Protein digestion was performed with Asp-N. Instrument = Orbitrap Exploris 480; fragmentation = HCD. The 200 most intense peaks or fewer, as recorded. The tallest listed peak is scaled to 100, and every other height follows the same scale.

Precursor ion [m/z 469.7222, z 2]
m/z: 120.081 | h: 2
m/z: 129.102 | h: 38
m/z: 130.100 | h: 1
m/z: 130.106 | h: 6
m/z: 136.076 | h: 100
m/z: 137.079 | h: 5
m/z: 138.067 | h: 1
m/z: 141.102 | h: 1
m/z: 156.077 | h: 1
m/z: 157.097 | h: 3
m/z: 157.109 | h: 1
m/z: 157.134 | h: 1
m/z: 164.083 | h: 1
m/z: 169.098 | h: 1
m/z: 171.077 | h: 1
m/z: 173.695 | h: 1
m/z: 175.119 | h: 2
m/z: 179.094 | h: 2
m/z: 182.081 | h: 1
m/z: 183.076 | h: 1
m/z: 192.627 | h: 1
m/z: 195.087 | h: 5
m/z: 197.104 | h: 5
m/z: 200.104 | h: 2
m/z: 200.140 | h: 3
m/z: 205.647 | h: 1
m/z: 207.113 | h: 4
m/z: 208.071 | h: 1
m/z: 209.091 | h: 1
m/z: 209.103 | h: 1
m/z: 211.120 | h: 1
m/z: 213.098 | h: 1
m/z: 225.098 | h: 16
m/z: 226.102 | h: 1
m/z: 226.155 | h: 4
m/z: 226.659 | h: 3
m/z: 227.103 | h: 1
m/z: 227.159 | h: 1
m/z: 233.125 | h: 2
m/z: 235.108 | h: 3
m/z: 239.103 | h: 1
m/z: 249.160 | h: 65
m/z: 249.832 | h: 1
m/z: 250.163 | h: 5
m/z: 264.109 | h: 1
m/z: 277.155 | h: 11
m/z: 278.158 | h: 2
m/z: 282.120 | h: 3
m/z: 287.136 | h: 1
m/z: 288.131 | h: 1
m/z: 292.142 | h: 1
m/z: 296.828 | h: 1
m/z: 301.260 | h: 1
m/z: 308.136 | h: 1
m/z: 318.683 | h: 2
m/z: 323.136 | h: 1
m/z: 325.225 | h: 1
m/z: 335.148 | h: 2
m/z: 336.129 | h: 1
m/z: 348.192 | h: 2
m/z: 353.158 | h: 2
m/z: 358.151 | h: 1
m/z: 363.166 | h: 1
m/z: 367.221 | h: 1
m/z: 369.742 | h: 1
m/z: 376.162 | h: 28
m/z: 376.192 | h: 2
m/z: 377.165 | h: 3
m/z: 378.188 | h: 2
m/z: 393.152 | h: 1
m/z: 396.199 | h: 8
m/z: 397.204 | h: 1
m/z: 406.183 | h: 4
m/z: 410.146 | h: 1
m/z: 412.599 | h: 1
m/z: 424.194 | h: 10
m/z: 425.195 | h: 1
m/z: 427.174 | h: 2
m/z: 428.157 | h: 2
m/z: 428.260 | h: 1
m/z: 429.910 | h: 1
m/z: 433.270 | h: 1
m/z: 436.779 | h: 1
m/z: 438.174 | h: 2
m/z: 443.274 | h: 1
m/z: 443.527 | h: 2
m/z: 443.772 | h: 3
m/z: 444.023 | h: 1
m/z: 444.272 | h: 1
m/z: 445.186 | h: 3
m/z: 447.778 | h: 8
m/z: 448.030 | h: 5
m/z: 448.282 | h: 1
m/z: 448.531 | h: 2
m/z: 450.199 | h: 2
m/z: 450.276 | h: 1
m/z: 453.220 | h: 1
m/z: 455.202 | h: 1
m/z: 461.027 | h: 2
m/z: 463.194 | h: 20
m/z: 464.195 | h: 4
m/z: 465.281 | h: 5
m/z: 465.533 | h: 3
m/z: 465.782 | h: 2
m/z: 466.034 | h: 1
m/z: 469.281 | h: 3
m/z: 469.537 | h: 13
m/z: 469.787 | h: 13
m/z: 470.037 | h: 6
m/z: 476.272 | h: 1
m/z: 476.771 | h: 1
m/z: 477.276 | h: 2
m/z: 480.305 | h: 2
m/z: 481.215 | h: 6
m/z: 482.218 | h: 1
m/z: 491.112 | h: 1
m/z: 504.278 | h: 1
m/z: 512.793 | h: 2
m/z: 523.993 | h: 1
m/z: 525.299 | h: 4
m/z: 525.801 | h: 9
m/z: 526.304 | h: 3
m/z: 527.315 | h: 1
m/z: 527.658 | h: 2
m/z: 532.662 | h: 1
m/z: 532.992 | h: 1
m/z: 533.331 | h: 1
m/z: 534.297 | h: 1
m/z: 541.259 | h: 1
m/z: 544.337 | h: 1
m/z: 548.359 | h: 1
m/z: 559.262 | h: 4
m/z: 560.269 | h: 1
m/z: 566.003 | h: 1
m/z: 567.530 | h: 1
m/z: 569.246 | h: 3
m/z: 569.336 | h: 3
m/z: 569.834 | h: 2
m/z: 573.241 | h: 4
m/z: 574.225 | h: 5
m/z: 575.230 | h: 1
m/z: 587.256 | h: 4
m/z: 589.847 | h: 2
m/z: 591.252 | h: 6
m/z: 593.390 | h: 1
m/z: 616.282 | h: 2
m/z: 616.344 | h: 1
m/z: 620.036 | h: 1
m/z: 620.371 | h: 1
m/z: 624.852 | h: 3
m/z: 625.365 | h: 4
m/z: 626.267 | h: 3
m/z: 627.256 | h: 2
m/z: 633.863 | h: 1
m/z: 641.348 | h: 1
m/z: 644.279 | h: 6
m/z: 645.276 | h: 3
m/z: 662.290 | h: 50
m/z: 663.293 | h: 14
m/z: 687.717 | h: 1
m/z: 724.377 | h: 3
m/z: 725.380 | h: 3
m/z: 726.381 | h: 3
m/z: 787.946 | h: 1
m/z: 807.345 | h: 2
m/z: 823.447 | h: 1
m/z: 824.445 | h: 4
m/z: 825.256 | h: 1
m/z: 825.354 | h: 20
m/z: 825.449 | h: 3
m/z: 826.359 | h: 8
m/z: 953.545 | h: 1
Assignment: LYAQSHGY
Estimated probability: 0.99
Molecular formula: C43H59N11O13
Share of listed intensity explained: 58%
Observed mass: 937.430 Da
Specificity: one end was not made by the enzyme
Order not fixed by the main ion series: none
Marked peaks: imm(Y) (136.076); a2 (249.160); y6 (662.290); y3 (376.162); y4 (463.194); y7 (825.354); int(SH) (225.098); y6 13C (663.293); b2 (277.155); int(AQSH) (424.194); y7 13C (826.359); y5 (591.252); y6-H2O (644.279); y5-NH3 (574.225); a2 13C (250.163); int(SH-CO) (197.104); int(HG) (195.087); imm(Y) 13C (137.079); y5-H2O (573.241); y4 13C (464.195); int(YA-CO) (207.113); y3 13C (377.165); int(SHG) (282.120); y4-H2O (445.186); int(YA) (235.108); int(AQ) (200.104); int(QSH-H2O) (335.148); b2 13C (278.158); b3 (348.192); y7-H2O (807.345); int(QSH) (353.158); int(YAQS) (450.199); y1 (182.081); y3-H2O (358.151); y2 (239.103); int(YAQ) (363.166); int(SH) 13C (226.102); int(AQSH) 13C (425.195); y5-NH3 13C (575.230); int(SHG-H2O) (264.109); y6-NH3^2+ (323.136); int(AQS) (287.136)